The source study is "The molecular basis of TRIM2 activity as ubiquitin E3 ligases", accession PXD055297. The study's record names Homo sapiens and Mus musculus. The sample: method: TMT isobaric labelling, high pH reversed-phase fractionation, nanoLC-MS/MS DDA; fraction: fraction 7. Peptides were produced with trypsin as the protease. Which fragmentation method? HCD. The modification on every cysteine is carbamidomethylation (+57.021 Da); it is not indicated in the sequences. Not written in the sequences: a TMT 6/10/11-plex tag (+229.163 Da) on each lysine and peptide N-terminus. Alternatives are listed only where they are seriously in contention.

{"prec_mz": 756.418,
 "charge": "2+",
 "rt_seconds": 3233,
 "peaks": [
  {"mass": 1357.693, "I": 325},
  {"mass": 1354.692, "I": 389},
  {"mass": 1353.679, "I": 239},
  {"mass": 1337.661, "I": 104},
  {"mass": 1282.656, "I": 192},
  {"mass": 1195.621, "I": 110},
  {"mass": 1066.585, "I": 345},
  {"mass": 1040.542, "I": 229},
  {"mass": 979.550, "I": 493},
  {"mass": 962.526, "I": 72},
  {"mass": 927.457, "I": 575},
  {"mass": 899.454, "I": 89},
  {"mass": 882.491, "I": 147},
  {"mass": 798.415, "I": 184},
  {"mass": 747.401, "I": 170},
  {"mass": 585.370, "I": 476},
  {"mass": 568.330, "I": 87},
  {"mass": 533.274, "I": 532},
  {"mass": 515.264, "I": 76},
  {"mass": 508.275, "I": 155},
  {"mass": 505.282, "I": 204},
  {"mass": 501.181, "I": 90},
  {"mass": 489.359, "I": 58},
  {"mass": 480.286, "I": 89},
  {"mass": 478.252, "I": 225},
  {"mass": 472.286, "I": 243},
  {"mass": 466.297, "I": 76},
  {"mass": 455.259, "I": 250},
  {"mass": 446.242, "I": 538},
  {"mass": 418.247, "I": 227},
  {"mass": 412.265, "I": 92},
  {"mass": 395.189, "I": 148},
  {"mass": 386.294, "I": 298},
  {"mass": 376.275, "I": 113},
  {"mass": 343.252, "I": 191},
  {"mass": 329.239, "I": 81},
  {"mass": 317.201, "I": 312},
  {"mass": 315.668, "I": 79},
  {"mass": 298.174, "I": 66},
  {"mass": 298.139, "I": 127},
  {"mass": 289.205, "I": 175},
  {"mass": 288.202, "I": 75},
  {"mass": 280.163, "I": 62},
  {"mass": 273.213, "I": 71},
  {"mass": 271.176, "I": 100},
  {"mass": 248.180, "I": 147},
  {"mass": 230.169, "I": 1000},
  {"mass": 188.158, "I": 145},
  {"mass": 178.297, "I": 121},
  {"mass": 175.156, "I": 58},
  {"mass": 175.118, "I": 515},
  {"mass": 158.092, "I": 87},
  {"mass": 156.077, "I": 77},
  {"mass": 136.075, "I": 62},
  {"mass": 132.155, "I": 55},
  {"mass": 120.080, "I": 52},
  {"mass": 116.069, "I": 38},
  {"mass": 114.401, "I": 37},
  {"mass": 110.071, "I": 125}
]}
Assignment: SESPPAELPSLR (0.99)
Modifications: only the fixed ones
Elemental formula: C63[13C]4H111N16[15N]O22
Theoretical neutral mass: 1510.8194 Da
Share of listed intensity explained: 66%
Bond coverage: 8 of 11
Observed mass: 1510.821 Da
Order taken from the database: P4-A6, P9-S10
Peak identities: 230.169 -> cleaved tag, 927.457 -> b7, 446.242 -> b2, 533.274 -> b3, 175.118 -> y1, 979.550 -> y9, 585.370 -> y5, 1066.585 -> y10, 317.201 -> b1, 455.259 -> y4-NH3, 472.286 -> y4, 1040.542 -> b8, 418.247 -> a2, 505.282 -> a3, 798.415 -> b6, 289.205 -> a1, 747.401 -> prec-H2O++, 508.275 -> int(PPAEL), 395.189 -> int(PPAE), 298.139 -> int(PAE), 1195.621 -> y11, 271.176 -> y2-NH3, 158.092 -> y1-NH3, 515.264 -> b3-H2O, 288.202 -> y2, 962.526 -> y9-NH3, 298.174 -> int(LPS), 280.163 -> int(LPS-H2O)